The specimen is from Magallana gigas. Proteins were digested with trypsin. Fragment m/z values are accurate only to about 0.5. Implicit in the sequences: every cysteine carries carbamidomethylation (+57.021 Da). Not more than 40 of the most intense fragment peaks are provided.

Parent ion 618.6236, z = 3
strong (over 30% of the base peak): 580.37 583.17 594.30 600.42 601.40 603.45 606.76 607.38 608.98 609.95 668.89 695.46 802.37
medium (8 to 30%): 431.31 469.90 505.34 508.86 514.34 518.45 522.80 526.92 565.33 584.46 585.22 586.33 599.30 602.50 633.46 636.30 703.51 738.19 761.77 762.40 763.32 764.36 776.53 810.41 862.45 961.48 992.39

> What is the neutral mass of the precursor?
Take the m/z, subtract 1.00728, multiply what remains by 3, and you get 1852.849 Da.

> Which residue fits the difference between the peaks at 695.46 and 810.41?
The observed gap, 114.95, agrees with the residue mass of aspartate (D), 115.03.

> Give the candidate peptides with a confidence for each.
1) VDHFGFVNQDTYQQR | very strong, 99%

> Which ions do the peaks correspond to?
y5 at 695.46; b10(2+) at 580.37; y4 at 594.30; b7 at 802.37; b9(2+) at 522.80; y6 at 810.41; b6 or b12-18(2+) at 703.51; y8(2+) at 526.92; b13(2+) at 776.53; y3 at 431.31; y7(2+) at 469.90

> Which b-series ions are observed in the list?
b7, b9, b10 and b13.

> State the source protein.
Lysosomal Pro-X carboxypeptidase (A0A8W8L7R7), residues 55 to 69 (other genes whose proteins hold it: 1).